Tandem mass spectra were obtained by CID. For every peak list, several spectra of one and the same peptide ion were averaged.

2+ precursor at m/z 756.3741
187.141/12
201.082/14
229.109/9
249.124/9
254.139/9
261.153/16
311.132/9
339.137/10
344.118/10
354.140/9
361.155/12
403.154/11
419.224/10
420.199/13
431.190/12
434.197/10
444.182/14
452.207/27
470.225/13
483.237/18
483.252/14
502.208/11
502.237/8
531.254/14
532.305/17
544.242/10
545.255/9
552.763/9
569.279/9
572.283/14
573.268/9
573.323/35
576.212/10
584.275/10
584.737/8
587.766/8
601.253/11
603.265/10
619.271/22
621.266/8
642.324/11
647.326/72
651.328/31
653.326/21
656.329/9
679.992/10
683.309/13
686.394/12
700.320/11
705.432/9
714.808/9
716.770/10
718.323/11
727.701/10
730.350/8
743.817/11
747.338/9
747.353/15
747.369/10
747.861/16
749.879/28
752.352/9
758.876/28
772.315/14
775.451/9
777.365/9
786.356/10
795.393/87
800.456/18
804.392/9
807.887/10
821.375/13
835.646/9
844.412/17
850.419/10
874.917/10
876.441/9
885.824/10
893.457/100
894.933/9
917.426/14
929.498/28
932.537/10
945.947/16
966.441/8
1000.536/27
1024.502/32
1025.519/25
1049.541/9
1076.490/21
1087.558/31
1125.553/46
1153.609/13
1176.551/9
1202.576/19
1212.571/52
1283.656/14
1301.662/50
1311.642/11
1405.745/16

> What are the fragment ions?
261.153: y2 +NK
419.224: y4 +SA
532.305: y5 +L
647.326: y6 +D
893.457: y8 +VF
1024.502: y9 +M
1125.553: y10 +T
1212.571: y11 +S
1311.642: y12 +V
656.329: y12++
201.082: b2 +EA
619.271: b6
718.323: b7 +V
777.365: y7-NH3
876.441: y8-NH3
470.225: b5-H2O
601.253: b6-H2O
700.320: b7-H2O
747.369: precursor-H2O++
747.861: precursor-NH3++
1025.519: y9 isotope

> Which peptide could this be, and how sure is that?
EAVSTMVFDLSANK
Conf.: near certain
Other possibilities: none